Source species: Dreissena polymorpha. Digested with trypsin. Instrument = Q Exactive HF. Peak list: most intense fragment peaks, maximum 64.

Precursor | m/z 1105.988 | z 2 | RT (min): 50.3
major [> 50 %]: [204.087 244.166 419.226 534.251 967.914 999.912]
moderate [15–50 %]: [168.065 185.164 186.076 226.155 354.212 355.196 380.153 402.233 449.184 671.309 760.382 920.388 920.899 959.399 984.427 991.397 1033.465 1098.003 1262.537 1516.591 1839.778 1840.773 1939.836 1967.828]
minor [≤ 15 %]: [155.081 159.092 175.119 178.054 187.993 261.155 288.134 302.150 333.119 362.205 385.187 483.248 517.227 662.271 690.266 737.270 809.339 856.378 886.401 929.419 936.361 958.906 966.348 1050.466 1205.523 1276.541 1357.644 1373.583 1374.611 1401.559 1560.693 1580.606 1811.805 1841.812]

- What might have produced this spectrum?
  1. VIPGFM[Oxidation]C[Carbamidomethyl]QGGDFTNHN[Deamidated]GTGGK (highly likely, 90%)
2. VIP[Oxidation]GFMC[Carbamidomethyl]QGGDFTNHN[Deamidated]GTGGK (less likely, 10%)

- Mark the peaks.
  {"261.155": "y3", "362.205": "y4", "419.226": "y5", "534.251": "y6", "671.309": "y7", "886.401": "y9", "1033.465": "y10", "1205.523": "y12", "1262.537": "y13", "999.912": "y19++", "517.227": "y6-NH3", "1373.583": "y14-NH3", "991.397": "y19-NH3++", "185.164": "a2", "302.150": "int PGF", "449.184": "int PGFM[Oxidation]", "737.270": "int PGFM[Oxidation]C[Carbamidomethyl]Q"}

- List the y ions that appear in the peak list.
  y3, y4, y5, y6, y7, y9, y10, y12, y13 and y19.

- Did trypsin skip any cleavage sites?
  No.

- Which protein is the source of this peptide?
  Peptidyl-prolyl cis-trans isomerase (DPMN_035039, A0A9D4M9T1), residues 56 to 76; number of other genes with the same peptide: 1.

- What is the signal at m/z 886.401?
  The ion at m/z 886.401 is y9, corresponding to the last 9 residues (TNHNGTGGK), charge 1+.